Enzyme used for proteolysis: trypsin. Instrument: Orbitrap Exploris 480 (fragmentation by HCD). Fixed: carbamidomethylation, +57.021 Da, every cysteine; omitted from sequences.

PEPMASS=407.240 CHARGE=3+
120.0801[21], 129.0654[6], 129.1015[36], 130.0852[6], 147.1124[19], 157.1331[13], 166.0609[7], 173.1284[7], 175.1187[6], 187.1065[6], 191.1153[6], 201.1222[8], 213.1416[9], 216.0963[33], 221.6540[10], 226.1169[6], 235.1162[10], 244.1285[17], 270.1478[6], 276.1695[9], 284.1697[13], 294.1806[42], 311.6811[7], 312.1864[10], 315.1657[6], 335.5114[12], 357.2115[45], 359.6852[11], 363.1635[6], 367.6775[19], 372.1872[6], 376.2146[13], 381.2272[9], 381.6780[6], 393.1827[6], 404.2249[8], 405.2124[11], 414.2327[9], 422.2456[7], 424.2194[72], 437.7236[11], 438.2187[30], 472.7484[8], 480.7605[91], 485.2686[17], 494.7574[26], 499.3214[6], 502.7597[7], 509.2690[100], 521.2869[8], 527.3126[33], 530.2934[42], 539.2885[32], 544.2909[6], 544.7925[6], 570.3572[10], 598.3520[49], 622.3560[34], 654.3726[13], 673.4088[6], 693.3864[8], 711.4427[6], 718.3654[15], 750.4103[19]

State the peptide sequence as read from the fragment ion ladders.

Precursor (3+) at m/z 407.240: neutral mass 1218.698 Da.

y series from the C-terminal end, starting value H2O + H+ (19.018):
y1 147.1124: +128.0946 = K
y2 294.1806: +147.0682 = F
y3 422.2456: +128.0650 = Q
y4 509.2690: +87.0234 = S
y5 622.3560: +113.0870 = L/I
y6 693.3864: +71.0304 = A
y7 750.4103: +57.0239 = G
Whole peptide (MH+) minus the last y ion: 469.30 = a gap (residues unknown)

b ladder, read from the N-terminal end, beginning with a proton (1.007):
b2 244.1285: +243.1212 = a gap that fits D + K, or R + S (order open)
b3 357.2115: +113.0830 = L/I
b5 527.3126: +170.1011 = a gap that fits A + V, or G + L/I (order open)
b6 598.3520: +71.0394 = A
b7 711.4427: +113.0907 = L/I

Between the cleavages of b 357.2115 and y 750.4103, by the precursor mass: 113.09 = L/I

Together the steps give [243.1212 Da]LLGALSQFK, with each open stretch written as its mass. L = Leu or Ile.

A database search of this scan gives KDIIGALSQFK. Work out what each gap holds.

243.1212: KD, 243.122 by calculation
Its calculated mass is 1218.697 Da, and the precursor gives 1218.698.

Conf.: 0.99
Peak identities:
y1: 147.1124
y2: 294.1806
y3: 422.2456
y4: 509.2690
y5: 622.3560
y5 2+: 311.6811
y6: 693.3864
y7: 750.4103
b2: 244.1285
b3: 357.2115
b5: 527.3126
b6: 598.3520
b7: 711.4427
y1-H2O: 129.1015
y1-NH3: 130.0852
y2-H2O: 276.1695
y3-H2O: 404.2249
y3-NH3: 405.2124
b2-H2O: 226.1169
a5: 499.3214
a6: 570.3572
int. SQF: 363.1635
Imm-F: 120.0801